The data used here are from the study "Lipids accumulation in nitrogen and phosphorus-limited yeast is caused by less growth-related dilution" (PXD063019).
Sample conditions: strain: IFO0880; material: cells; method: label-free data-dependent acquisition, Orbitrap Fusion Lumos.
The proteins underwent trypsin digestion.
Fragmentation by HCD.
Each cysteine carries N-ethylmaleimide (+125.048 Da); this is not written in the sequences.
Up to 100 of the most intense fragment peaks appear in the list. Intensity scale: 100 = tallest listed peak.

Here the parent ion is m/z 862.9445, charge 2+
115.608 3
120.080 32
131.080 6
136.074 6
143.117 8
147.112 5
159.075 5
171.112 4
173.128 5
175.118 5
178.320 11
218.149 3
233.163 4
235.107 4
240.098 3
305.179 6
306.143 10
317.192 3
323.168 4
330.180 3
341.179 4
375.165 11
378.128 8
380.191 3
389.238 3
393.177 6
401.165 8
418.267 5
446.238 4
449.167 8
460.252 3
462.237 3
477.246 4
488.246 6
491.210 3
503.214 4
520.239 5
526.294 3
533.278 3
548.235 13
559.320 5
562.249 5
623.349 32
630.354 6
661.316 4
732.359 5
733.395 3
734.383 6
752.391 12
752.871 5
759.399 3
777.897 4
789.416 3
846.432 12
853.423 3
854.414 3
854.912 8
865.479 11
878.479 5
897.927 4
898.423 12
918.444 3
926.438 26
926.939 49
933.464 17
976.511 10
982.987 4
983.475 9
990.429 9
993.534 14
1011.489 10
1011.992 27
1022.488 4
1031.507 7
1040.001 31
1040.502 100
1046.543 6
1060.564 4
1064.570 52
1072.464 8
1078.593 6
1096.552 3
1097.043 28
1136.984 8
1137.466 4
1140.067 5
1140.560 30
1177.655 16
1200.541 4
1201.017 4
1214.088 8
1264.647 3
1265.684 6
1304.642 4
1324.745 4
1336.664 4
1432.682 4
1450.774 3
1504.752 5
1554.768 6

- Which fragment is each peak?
  * 147.112 = y(1)
* 389.238 = y(3)
* 526.294 = y(4)
* 623.349 = y(5)
* 752.391 = y(6)
* 865.479 = y(7)
* 993.534 = y(8)
* 1064.570 = y(9)
* 1177.655 = y(10)
* 1554.768 = y(13)
* 777.897 = y(13)²⁺
* 171.112 = b(2)
* 401.165 = b(4)
* 548.235 = b(5)
* 661.316 = b(6)
* 732.359 = b(7)
* 1336.664 = b(12)
* 734.383 = y(6)-H2O
* 976.511 = y(8)-NH3
* 1046.543 = y(9)-H2O
* 143.117 = a(2)
* 520.239 = a(5)
* 378.128 = int DDF
* 380.191 = int HLE
* 460.252 = int FIAQ
* 477.246 = int LEPH
* 491.210 = int DDFI
* 120.080 = imm. F

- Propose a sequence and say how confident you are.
  AVDDFIAQLEPHLEK
Confidence: high
Alternatives: none in contention

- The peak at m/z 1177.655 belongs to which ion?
  The identity of the m/z 1177.655 peak is y(10): the last 10 residues (IAQLEPHLEK), charge 1+.

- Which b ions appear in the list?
  b2, b4, b5, b6, b7 and b12.

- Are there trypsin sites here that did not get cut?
  No, none.